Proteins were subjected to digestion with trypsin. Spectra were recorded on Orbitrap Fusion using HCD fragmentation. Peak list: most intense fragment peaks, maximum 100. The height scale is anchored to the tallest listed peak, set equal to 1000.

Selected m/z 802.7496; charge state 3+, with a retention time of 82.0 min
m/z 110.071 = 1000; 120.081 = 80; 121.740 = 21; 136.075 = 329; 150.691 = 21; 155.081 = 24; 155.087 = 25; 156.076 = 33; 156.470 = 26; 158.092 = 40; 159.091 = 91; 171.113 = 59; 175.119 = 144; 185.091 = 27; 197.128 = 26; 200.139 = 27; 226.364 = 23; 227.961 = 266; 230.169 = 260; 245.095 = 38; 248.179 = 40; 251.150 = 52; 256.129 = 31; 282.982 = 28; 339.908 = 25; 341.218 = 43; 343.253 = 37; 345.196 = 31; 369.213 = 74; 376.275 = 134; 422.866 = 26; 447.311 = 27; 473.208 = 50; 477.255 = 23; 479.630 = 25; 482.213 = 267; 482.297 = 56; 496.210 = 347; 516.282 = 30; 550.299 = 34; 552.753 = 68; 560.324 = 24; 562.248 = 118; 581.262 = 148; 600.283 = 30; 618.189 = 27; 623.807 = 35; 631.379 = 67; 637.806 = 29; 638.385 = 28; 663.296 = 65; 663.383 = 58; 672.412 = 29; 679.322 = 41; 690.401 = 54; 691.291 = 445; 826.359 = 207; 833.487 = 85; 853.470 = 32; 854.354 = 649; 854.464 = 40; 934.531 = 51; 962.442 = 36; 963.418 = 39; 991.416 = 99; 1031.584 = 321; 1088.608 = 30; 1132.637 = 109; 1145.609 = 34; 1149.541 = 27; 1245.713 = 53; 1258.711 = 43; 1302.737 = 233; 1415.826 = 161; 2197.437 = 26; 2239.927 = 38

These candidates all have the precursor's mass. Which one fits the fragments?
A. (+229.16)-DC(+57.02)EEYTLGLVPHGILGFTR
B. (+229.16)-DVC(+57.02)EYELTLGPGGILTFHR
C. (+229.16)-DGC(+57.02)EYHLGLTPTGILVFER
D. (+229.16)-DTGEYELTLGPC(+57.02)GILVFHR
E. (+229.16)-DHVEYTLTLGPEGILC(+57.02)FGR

C

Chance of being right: 0.99
Peak assignments: 110.071 imm. H; 120.081 imm. F; 136.075 imm. Y; 158.092 y1-NH3; 171.113 int(LG); 175.119 y1; 230.169 tag ion; 251.150 int(HL); 256.129 int(PTG); 345.196 b1; 369.213 int(GLTP); 482.297 int(PTGIL); 496.210 b6(2+); 550.299 y4; 552.753 b7(2+); 562.248 b3; 581.262 b8(2+); 637.806 b9(2+); 663.296 a4; 663.383 y5; 679.322 b10-H2O(2+); 691.291 b4; 826.359 a5; 833.487 y7; 854.354 b5; 934.531 y8; 963.418 a6; 991.416 b6; 1031.584 y9; 1132.637 y10; 1245.713 y11; 1302.737 y12; 1415.826 y13